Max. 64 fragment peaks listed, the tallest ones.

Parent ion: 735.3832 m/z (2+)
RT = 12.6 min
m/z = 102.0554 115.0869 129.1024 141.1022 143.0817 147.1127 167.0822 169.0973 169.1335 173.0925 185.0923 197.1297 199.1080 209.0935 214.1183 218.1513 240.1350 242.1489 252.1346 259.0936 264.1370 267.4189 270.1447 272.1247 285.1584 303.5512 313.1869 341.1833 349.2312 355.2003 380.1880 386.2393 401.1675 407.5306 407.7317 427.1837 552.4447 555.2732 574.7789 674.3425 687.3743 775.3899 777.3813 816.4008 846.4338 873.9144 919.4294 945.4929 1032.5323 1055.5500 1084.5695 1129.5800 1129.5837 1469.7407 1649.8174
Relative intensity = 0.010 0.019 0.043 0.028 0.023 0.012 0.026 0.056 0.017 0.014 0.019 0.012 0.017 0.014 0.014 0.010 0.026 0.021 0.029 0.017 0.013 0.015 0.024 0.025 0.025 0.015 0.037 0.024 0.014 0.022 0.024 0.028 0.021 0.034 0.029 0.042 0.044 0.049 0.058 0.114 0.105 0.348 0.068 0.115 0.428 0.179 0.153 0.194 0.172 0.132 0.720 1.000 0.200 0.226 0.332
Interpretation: ATPAPSVATGGPASASK
Confidence in the match: 99%
Molecular formula: C62H104N18O23 | Calculated mass: 1468.7522 Da | Error: -0.2 ppm | Explained intensity: 31% | Cleavages seen: 9 of 16 | Protein match: Uncharacterized protein (CHLRE_02g077401v5, A0A2K3E099) | Position in protein: 556-572 | Order not shown by the fragments: A1-T2, G10-S16
Labelled peaks:
129.1024  y1-H2O
147.1127  y1
173.0925  b2
242.1489  a3
252.1346  b3-H2O
270.1447  b3
313.1869  a4
341.1833  b4
355.2003  internal APSV
674.3425  y8
775.3899  y9
846.4338  y10
945.4929  y11
1032.5323  y12
1129.5837  y13

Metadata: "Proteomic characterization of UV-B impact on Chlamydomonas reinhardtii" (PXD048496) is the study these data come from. Organism: Chlamydomonas reinhardtii. Proteins were proteolysed with trypsin. Spectra were acquired on Q Exactive HF.